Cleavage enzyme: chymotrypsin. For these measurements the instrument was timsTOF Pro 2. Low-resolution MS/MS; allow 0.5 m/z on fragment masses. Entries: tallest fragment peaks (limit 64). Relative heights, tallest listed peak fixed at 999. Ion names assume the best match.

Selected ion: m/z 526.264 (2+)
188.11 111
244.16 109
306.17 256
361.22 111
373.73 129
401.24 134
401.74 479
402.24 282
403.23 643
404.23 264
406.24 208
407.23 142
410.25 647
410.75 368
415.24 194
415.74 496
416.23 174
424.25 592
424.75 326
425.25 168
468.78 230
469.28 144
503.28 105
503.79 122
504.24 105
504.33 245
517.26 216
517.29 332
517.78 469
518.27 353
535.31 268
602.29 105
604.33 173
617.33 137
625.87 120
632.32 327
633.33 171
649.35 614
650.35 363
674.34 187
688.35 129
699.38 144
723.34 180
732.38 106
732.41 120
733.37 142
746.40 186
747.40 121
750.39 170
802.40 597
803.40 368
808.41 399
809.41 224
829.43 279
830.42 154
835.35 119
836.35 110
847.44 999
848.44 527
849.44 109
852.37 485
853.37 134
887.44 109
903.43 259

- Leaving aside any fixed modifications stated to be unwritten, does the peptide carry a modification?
  None.

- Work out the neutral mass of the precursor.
  1050.513 Da; that is (m/z − 1.00728) times 2.

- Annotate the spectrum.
  306.17 [y2 +TW], 403.23 [y3 +P], 808.41 [y6 +KYN], 468.78 [y7^2+ +K], 244.16 [b2 +DK], 535.31 [b4 +KY], 649.35 [b5 +N], 746.40 [b6 +P], 847.44 [b7 +T], 424.25 [b7^2+], 829.43 [b7-18], 809.41 [y6 isotope], 848.44 [b7 isotope]

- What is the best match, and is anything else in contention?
  * DKKYNPTW, probability 0.99

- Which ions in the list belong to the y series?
  y2, y3, y6 and y7.

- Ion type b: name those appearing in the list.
  b2, b4, b5, b6 and b7.

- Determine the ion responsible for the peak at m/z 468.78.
  m/z 468.78 corresponds to y7^2+, i.e. the last 7 residues (KKYNPTW), charge 2+.